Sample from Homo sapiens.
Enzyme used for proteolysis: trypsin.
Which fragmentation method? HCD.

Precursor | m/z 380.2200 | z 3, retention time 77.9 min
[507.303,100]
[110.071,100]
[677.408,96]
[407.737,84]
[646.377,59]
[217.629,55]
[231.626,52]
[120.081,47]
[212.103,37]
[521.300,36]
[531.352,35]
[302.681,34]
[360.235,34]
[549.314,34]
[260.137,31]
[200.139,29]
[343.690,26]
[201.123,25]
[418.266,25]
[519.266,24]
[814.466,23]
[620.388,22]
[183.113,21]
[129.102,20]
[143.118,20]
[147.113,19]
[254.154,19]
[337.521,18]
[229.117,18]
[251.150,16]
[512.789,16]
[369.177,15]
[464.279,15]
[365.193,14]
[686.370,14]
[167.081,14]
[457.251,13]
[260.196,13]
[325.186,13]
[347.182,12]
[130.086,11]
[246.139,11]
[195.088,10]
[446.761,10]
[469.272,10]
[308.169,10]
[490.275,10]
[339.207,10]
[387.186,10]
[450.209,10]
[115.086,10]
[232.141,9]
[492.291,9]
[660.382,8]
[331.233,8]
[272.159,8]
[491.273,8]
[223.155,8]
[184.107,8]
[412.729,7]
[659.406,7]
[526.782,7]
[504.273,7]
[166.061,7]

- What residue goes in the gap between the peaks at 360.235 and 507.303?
  Delta = 147.068; match: phenylalanine (F) (residue mass 147.068).

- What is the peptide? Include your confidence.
  PNLHGLFGRK - very strong

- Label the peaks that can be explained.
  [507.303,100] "y4"
[110.071,100] "immonium H"
[677.408,96] "y6"
[407.737,84] "y7++"
[646.377,59] "none"
[217.629,55] "none"
[231.626,52] "b4++"
[120.081,47] "immonium F"
[212.103,37] "b2"
[521.300,36] "y9++"
[531.352,35] "none"
[302.681,34] "none"
[360.235,34] "y3"
[549.314,34] "none"
[260.137,31] "b5++"
[200.139,29] "none"
[343.690,26] "none"
[201.123,25] "none"
[418.266,25] "none"
[519.266,24] "b5"
[814.466,23] "y7"
[620.388,22] "y5"
[183.113,21] "none"
[129.102,20] "y1-H2O"
[143.118,20] "none"
[147.113,19] "y1"
[254.154,19] "y4++"
[337.521,18] "none"
[229.117,18] "none"
[251.150,16] "int(LH)"
[512.789,16] "y9-NH3++"
[369.177,15] "none"
[464.279,15] "y8++"
[365.193,14] "int(NLH)"
[686.370,14] "none"
[167.081,14] "none"
[457.251,13] "none"
[260.196,13] "none"
[325.186,13] "b3"
[347.182,12] "none"
[130.086,11] "y1-NH3"
[246.139,11] "none"
[195.088,10] "int(HG)"
[446.761,10] "none"
[469.272,10] "none"
[308.169,10] "b6-NH3++"
[490.275,10] "y4-NH3"
[339.207,10] "y6++"
[387.186,10] "none"
[450.209,10] "none"
[115.086,10] "none"
[232.141,9] "none"
[492.291,9] "none"
[660.382,8] "y6-NH3"
[331.233,8] "none"
[272.159,8] "y7+++"
[491.273,8] "a5"
[223.155,8] "int(LH-CO)"
[184.107,8] "a2"
[412.729,7] "none"
[659.406,7] "none"
[526.782,7] "none"
[504.273,7] "none"
[166.061,7] "none"